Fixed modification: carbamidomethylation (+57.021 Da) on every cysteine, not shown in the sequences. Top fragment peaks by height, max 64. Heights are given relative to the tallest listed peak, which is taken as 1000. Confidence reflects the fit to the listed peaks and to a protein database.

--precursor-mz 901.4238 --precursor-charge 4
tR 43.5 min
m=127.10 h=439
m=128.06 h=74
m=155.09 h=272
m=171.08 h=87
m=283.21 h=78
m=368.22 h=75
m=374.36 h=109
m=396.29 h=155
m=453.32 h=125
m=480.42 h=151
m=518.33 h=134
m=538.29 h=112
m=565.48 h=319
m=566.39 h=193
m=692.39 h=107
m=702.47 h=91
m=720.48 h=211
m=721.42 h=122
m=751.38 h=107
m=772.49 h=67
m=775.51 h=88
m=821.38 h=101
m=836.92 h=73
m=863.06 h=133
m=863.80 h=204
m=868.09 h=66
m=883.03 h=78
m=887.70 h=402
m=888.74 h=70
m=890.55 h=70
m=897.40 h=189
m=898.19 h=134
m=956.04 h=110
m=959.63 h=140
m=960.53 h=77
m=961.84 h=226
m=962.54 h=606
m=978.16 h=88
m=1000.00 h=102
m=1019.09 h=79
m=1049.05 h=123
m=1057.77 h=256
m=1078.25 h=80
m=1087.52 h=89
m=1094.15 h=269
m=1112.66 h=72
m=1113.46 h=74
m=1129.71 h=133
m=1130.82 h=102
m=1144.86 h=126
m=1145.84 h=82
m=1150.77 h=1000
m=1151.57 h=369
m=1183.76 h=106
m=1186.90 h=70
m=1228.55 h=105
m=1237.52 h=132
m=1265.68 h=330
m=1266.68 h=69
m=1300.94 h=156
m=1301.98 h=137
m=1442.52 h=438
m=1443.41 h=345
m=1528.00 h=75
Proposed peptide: GPP[Oxidation]GPQGLP[Oxidation]GLAGTAGEP[Oxidation]GRDGNP[Oxidation]GSDGLP[Oxidation]GRDGSP[Oxidation]GGK [speculative, 35%]
Peaks accounted for:
m=127.10 h=439 = a2
m=128.06 h=74 = unassigned
m=155.09 h=272 = b2
m=171.08 h=87 = unassigned
m=283.21 h=78 = unassigned
m=368.22 h=75 = unassigned
m=374.36 h=109 = y4
m=396.29 h=155 = unassigned
m=453.32 h=125 = unassigned
m=480.42 h=151 = y10^2
m=518.33 h=134 = y6
m=538.29 h=112 = unassigned
m=565.48 h=319 = y12^2
m=566.39 h=193 = unassigned
m=692.39 h=107 = a8
m=702.47 h=91 = b8-H2O
m=720.48 h=211 = b8
m=721.42 h=122 = b8 iso1
m=751.38 h=107 = y16^2
m=772.49 h=67 = y8-NH3
m=775.51 h=88 = unassigned
m=821.38 h=101 = unassigned
m=836.92 h=73 = y18^2
m=863.06 h=133 = unassigned
m=863.80 h=204 = unassigned
m=868.09 h=66 = unassigned
m=883.03 h=78 = unassigned
m=887.70 h=402 = unassigned
m=888.74 h=70 = unassigned
m=890.55 h=70 = b10
m=897.40 h=189 = p-H2O^4
m=898.19 h=134 = unassigned
m=956.04 h=110 = unassigned
m=959.63 h=140 = y10
m=960.53 h=77 = y10 iso1
m=961.84 h=226 = unassigned
m=962.54 h=606 = unassigned
m=978.16 h=88 = unassigned
m=1000.00 h=102 = unassigned
m=1019.09 h=79 = unassigned
m=1049.05 h=123 = unassigned
m=1057.77 h=256 = y22^2
m=1078.25 h=80 = unassigned
m=1087.52 h=89 = unassigned
m=1094.15 h=269 = unassigned
m=1112.66 h=72 = unassigned
m=1113.46 h=74 = unassigned
m=1129.71 h=133 = y12
m=1130.82 h=102 = y12 iso1
m=1144.86 h=126 = unassigned
m=1145.84 h=82 = unassigned
m=1150.77 h=1000 = y24^2
m=1151.57 h=369 = unassigned
m=1183.76 h=106 = unassigned
m=1186.90 h=70 = unassigned
m=1228.55 h=105 = unassigned
m=1237.52 h=132 = b27^2
m=1265.68 h=330 = unassigned
m=1266.68 h=69 = unassigned
m=1300.94 h=156 = y28^2
m=1301.98 h=137 = unassigned
m=1442.52 h=438 = y31^2
m=1443.41 h=345 = unassigned
m=1528.00 h=75 = unassigned

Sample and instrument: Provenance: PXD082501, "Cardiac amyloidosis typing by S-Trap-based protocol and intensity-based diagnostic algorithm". Biological source: Homo sapiens. Sample conditions: material: endomyocardial biopsy, amyloid-rich microdissected area; clinical group: cardiac amyloidosis; extract: S-Trap tryptic digest. Protease used: trypsin. The measurements used Orbitrap Fusion as the mass spectrometer and HCD for fragmentation. Expect fragment mass errors of up to 0.5 m/z.